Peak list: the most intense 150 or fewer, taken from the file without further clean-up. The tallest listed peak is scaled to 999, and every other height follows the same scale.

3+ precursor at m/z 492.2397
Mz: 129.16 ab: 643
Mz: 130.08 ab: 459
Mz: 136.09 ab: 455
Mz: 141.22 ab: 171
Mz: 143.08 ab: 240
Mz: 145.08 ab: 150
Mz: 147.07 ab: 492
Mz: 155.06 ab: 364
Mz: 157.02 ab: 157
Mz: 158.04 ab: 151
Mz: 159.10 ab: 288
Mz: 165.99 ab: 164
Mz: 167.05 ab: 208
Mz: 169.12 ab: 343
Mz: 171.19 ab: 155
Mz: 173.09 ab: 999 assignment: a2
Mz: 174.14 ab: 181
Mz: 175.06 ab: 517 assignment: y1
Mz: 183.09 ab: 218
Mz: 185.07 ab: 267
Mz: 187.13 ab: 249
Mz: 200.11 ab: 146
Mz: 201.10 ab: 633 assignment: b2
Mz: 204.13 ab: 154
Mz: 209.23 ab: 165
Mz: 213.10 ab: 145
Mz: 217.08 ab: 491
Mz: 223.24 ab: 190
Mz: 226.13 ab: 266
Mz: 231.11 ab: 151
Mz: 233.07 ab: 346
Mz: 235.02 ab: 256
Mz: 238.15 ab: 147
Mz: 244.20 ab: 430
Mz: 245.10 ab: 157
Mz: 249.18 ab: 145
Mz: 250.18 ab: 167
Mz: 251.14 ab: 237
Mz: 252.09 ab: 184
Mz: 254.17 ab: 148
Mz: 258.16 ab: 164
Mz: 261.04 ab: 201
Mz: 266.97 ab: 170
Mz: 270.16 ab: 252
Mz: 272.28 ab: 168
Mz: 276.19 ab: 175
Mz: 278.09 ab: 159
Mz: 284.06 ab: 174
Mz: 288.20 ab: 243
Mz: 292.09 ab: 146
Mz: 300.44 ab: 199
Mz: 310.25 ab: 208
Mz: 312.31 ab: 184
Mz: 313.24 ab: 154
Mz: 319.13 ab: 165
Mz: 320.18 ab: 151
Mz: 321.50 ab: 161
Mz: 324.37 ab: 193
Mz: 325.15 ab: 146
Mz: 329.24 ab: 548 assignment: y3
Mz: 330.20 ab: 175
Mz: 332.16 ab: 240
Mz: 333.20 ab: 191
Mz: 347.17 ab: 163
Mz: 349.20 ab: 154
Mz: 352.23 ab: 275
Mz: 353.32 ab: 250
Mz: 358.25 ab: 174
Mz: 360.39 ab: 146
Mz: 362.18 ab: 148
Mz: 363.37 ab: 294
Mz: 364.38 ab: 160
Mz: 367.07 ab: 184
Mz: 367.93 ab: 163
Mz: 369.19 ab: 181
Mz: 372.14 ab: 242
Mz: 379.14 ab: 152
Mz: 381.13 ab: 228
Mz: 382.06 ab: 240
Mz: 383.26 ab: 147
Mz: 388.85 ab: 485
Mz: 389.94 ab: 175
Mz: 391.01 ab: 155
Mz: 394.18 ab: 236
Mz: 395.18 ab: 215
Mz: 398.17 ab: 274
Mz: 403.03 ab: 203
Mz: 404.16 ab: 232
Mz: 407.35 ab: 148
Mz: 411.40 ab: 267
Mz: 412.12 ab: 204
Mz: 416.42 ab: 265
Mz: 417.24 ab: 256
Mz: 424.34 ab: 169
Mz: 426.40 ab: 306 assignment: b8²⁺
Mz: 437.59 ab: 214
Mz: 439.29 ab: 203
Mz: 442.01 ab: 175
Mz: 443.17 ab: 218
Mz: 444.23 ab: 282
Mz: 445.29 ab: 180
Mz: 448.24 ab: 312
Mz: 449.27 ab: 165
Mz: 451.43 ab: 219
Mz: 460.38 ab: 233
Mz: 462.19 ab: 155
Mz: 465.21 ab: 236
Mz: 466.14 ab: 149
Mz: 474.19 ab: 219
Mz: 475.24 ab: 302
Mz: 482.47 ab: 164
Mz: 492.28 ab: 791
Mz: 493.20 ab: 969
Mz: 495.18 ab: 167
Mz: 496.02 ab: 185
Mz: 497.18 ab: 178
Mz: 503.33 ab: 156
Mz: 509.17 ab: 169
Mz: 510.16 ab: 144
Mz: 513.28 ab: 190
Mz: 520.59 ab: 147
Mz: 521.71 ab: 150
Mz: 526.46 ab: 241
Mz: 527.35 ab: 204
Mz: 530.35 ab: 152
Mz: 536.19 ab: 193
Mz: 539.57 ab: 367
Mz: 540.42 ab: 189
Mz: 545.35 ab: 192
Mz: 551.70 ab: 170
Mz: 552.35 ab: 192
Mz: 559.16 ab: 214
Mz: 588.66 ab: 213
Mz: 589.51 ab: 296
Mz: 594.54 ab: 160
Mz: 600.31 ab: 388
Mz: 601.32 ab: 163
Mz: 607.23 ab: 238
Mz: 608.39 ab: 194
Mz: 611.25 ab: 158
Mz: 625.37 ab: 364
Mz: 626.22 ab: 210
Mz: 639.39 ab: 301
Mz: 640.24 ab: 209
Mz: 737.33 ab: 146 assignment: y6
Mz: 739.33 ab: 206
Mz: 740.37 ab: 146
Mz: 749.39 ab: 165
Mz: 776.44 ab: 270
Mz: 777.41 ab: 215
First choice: AEVSTIHLQS(+79.97)PGR (99%)
Monoisotopic mass: 1473.6977 Da
Error: -0.3 ppm
Share of listed intensity explained: 9%
Bonds covered: 5 of 12
Protein match: Synemin (Synm, Q70IV5)
Precursor neutral mass: 1473.697 Da
Stretches of unproven order: A1-E2, V3-H7, Q9-S10, P11-G12

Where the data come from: Taxon: Mus musculus. Mass spectrometer used: Orbitrap Fusion Lumos. Expect fragment mass errors of up to 0.5 m/z.